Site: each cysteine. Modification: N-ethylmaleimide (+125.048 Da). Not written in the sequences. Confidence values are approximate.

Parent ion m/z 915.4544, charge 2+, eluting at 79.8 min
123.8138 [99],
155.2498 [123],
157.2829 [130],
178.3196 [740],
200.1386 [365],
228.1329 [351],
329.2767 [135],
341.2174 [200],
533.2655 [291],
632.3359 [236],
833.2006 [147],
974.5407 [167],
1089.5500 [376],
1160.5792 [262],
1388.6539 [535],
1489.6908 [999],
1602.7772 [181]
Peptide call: NLLTCADQTIVSAEAR (prob. 99%)
Modifications: only the fixed ones; Formula: C76H128N22O28S; Precursor mass error: -2.5 ppm; Cleavages seen: 7 of 15; Order not shown by the fragments: N1-L2, D7-I10, S12-R16
Assignments: a2 (200.1386) | b2 (228.1329) | b3 (341.2174) | y5 (533.2655) | y6 (632.3359) | y10 (1089.5500) | y11 (1160.5792) | y12 (1388.6539) | y13 (1489.6908) | y14 (1602.7772)

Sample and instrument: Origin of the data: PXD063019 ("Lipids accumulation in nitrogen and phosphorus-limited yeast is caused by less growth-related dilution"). The study's record names Yarrowia lipolytica and Rhodotorula toruloides. Recorded for this sample: strain: IFO0880; material: cells; method: label-free data-dependent acquisition, Orbitrap Fusion Lumos. Proteolytic enzyme: trypsin. The fragmentation method was HCD.